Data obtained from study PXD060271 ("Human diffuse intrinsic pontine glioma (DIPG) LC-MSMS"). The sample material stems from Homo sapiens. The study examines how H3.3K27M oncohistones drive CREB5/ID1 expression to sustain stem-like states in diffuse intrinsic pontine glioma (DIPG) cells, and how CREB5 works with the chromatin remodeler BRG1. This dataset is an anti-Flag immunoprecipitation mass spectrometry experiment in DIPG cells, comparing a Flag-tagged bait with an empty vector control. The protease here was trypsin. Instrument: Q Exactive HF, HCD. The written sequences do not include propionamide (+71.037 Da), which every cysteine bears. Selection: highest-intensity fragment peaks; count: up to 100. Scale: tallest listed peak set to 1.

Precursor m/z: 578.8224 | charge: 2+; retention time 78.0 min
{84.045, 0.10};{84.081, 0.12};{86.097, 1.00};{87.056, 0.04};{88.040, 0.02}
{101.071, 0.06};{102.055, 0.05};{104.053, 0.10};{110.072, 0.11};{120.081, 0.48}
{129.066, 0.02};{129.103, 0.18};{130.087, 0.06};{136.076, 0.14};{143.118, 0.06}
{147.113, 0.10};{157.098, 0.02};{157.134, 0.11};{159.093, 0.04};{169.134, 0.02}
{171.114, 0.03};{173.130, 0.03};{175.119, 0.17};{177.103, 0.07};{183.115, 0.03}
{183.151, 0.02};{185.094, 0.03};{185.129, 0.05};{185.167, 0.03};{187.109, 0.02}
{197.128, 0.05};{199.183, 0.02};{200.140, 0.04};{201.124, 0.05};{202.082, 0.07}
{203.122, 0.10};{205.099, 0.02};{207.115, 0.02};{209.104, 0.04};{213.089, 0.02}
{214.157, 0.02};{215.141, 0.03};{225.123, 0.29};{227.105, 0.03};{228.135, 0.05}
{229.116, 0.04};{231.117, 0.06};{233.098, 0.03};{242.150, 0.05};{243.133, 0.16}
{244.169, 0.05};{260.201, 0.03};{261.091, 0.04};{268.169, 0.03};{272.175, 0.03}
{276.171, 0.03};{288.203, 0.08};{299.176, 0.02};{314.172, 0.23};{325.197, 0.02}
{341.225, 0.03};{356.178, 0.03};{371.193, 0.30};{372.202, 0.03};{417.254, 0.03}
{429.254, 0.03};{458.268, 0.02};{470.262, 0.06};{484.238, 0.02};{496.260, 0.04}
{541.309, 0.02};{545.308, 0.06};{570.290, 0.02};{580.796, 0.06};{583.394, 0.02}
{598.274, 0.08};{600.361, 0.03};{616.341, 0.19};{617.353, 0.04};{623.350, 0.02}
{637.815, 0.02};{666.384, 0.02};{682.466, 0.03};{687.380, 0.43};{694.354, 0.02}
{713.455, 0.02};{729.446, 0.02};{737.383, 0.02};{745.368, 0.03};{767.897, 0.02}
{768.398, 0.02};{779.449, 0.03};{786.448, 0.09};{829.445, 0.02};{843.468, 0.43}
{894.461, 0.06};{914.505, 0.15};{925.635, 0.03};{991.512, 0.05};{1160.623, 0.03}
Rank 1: [Acetyl]-SIAGVAAQEIR
Est. probability: 99%
Mods: acetylation on the N-terminus
Monoisotopic mass: 1155.6248 Da
Explained intensity: 58%
Bond coverage: 8 of 10
Organism: Homo sapiens
Residues whose order the peaks leave open: S1-I2, Q8-E9
Matched peaks:
86.097  imm L/I
687.380  y(6)
843.468  y(8)
371.193  b(4)
225.123  b(2)-H2O
314.172  b(3)
616.341  y(5)
129.103  int(GV-CO)
175.119  y(1)
243.133  b(2)
914.505  y(9)
157.134  int(IA-CO)
84.045  imm E-H2O
786.448  y(7)
288.203  y(2)
101.071  imm Q
470.262  b(5)
545.308  y(4)
143.118  int(VA-CO)
228.135  int(AGV)
242.150  int(IAG)
102.055  a(1)
185.129  int(IA)
215.141  a(2)
171.114  int(VA)
157.098  int(GV)
129.066  int(AG)